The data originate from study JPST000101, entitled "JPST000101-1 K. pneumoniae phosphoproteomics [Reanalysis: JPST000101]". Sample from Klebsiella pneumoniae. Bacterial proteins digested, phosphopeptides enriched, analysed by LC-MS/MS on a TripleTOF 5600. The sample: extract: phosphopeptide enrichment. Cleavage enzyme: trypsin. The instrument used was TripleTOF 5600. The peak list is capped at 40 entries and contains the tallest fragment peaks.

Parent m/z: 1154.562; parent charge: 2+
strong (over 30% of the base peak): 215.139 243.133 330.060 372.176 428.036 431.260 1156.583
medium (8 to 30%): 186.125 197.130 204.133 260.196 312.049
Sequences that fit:
  LEEIQEC[Carbamidomethyl]HLVSGDFDYLLK: uncertain, 60%
Precursor neutral mass: 2307.109 Da
Ions assigned:
* 215.139 = a2
* 243.133 = b2
* 260.196 = y2
* 372.176 = b3
* 1156.583 = y10